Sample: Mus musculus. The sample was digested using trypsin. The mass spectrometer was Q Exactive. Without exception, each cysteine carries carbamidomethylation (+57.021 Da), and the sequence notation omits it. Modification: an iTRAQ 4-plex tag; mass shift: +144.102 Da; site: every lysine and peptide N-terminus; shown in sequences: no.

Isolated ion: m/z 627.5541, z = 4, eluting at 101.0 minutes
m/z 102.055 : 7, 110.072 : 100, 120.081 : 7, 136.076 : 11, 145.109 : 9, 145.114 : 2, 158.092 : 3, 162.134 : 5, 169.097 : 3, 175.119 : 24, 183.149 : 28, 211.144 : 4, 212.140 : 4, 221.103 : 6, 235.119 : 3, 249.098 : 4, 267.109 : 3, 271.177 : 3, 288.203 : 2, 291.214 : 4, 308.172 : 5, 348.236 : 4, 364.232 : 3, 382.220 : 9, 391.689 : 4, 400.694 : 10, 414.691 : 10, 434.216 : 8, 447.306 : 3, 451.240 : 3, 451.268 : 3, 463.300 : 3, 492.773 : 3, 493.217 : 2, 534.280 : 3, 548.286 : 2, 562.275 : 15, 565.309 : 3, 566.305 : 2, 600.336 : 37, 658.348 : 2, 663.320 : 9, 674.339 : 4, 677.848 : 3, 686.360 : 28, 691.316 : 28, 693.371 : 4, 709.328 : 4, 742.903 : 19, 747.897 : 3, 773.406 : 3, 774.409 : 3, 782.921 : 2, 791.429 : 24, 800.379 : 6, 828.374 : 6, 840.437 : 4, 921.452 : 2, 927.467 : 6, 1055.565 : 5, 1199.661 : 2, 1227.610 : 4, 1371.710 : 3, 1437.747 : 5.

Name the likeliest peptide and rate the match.
- YGS[Phospho]QEHPIGDKSFQNYIR (confident)

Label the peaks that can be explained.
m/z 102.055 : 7 E immonium, 110.072 : 100 H immonium, 120.081 : 7 F immonium, 136.076 : 11 Y immonium, 145.109 : 9 tag ion, 145.114 : 2 ?, 158.092 : 3 y1-17, 162.134 : 5 ?, 169.097 : 3 ?, 175.119 : 24 y1, 183.149 : 28 int. PI-28, 211.144 : 4 int. PI, 212.140 : 4 ?, 221.103 : 6 ?, 235.119 : 3 int. HP, 249.098 : 4 int. EH-18, 267.109 : 3 int. EH, 271.177 : 3 y2-17, 288.203 : 2 y2, 291.214 : 4 ?, 308.172 : 5 b1, 348.236 : 4 ?, 364.232 : 3 ?, 382.220 : 9 ?, 391.689 : 4 ?, 400.694 : 10 ?, 414.691 : 10 b6-98^2+, 434.216 : 8 b3-98, 447.306 : 3 ?, 451.240 : 3 ?, 451.268 : 3 y3, 463.300 : 3 ?, 492.773 : 3 ?, 493.217 : 2 ?, 534.280 : 3 ?, 548.286 : 2 y4-17, 562.275 : 15 b4-98, 565.309 : 3 y4, 566.305 : 2 ?, 600.336 : 37 y8^2+, 658.348 : 2 ?, 663.320 : 9 ?, 674.339 : 4 ?, 677.848 : 3 y10-17^2+, 686.360 : 28 y10^2+, 691.316 : 28 b5-98, 693.371 : 4 y5, 709.328 : 4 ?, 742.903 : 19 y11^2+, 747.897 : 3 ?, 773.406 : 3 ?, 774.409 : 3 ?, 782.921 : 2 y12-17^2+, 791.429 : 24 y12^2+, 800.379 : 6 ?, 828.374 : 6 b6-98, 840.437 : 4 y6, 921.452 : 2 ?, 927.467 : 6 y7, 1055.565 : 5 ?, 1199.661 : 2 y8, 1227.610 : 4 ?, 1371.710 : 3 y10, 1437.747 : 5 ?.

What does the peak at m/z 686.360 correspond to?
m/z 686.360 is labelled y10^2+, which refers to the last 10 residues (GDKSFQNYIR), charge 2+.

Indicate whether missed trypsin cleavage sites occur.
No cut occurred after K11, so the count is 1.

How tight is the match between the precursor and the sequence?
The mass error is -0.5 ppm, as the calculated m/z is 627.5544.

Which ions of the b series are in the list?
b1.